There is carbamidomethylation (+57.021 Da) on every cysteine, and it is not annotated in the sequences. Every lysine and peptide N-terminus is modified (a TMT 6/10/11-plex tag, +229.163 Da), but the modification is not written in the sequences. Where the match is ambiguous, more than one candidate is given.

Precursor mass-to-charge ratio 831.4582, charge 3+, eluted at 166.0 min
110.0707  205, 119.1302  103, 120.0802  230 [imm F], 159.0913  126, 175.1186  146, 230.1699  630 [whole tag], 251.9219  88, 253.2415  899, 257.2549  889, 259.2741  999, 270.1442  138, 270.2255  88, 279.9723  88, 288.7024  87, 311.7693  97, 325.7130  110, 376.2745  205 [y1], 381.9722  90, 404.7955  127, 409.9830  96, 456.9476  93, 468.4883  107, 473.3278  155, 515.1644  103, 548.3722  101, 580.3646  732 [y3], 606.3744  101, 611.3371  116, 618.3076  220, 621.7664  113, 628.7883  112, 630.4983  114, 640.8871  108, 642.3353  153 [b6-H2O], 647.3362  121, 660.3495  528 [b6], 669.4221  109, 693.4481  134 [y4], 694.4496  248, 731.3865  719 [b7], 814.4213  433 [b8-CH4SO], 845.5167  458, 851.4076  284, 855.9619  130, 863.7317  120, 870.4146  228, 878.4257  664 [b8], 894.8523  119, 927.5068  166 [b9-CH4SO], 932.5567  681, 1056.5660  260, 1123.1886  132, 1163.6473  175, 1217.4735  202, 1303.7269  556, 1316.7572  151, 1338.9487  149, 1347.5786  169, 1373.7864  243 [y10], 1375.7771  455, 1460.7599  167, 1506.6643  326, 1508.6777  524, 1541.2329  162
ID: AGGSASAM[+15.9949]LQPLLDNQIGFK (probable)
Monoisotopic mass: 2491.3510 Da
Error: +0.7 ppm
Intensity explained: 29%
Bonds covered: 7 of 19
Taxon: Mytilus galloprovincialis
Measured neutral mass: 2491.353 Da
Order not fixed by the main ion series: A1-S6, L9-Q10, P11-Q16, G18-F19

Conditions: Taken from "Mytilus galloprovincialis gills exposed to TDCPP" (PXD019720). Derived from Mytilus galloprovincialis. Mediterranean mussels were exposed for 7 and 28 days to seawater (control), an acetone solvent control, or 10 µg/L of the flame retardant TDCPP, and their gill proteomes were compared. Gill protein pools from the six treatments were labelled with TMT 6-plex, with one pool per treatment in each of three multiplexed experiments. Each experiment was split into eight high-pH reversed-phase fractions. Experimental condition: run type: fraction series; material: gills; mixed conditions: control, solvent control (acetone) and TDCPP 10 µg/L at 7 and 28 days; extract: high pH reversed-phase peptide fraction; fraction: fraction 7. The proteins underwent trypsin digestion. Mass spectrometer used: LTQ Orbitrap Elite.